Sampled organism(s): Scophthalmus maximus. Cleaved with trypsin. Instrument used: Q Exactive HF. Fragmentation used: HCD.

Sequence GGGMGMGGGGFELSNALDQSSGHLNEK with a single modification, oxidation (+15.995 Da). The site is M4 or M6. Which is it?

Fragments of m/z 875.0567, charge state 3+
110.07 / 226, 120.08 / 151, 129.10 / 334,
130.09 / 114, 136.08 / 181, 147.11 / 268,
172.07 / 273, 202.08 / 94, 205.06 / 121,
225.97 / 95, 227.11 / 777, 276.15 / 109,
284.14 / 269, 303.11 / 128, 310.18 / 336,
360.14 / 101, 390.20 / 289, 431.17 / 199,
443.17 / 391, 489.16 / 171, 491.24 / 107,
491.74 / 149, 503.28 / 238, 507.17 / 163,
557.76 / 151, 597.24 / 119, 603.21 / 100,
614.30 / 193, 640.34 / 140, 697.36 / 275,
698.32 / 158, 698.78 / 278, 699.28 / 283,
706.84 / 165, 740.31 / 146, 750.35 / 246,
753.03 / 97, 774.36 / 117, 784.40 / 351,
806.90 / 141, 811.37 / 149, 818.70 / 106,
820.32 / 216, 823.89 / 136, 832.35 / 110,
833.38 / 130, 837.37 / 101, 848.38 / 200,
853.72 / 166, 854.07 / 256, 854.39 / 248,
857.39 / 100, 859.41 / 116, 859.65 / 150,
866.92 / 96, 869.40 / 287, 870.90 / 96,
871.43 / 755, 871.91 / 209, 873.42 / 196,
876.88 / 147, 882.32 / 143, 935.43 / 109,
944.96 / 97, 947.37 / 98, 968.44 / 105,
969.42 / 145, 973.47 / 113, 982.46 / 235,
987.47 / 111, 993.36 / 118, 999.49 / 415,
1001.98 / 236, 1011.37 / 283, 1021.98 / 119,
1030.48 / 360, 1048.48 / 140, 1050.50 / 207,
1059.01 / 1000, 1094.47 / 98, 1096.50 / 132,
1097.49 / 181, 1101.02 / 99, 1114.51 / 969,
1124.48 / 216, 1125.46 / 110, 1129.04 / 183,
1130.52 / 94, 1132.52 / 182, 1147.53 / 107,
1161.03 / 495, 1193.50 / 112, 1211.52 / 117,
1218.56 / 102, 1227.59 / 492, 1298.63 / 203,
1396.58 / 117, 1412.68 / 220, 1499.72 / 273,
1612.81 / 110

Compatible with b4 at 303.11, y22^2 at 1132.52 and y23^2 at 1161.03: M6. Not compatible: M4. With the modification at M6, the peptide reads GGGMGM[Oxidation]GGGGFELSNALDQSSGHLNEK.

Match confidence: 0.99
Assigned peaks: y21^2 1059.01; y10 1114.51; y8 871.43; y23^2 1161.03; y11 1227.59; y9 999.49; b6-CH4SO 443.17; y20^2 1030.48; y7 784.40; y1-H2O 129.10; y3 390.20; b12 1011.37; y6 697.36; b3 172.07; y14 1499.72; y1 147.11; y8-NH3 854.39; y14^2 750.35; y4 503.28; y19^2 1001.98; y9-NH3 982.46; immonium H 110.07; y13 1412.68; y21-NH3^2 1050.50; y12 1298.63; y11^2 614.30; y23-CH4SO^2 1129.04; y22^2 1132.52; y10-NH3 1097.49; b6-H2O 489.16; p-CH4SO^3 853.72; y13^2 706.84; b6 507.17; y13-NH3^2 698.32; immonium F 120.08; y10^2 557.76; y9-NH3^2 491.74; b11 882.32; y15^2 806.90; y5 640.34; y10-H2O 1096.50; b4 303.11; int. GM[Oxidation] 205.06; y20-NH3^2 1021.98; b12-H2O 993.36; b16 1396.58; y1-NH3 130.09; y18^2 973.47; y15 1612.81; y2 276.15; y9-H2O^2 491.24; b5 360.14; b8-H2O 603.21; b12-CH4SO 947.37; y17^2 944.96; int. SN 202.08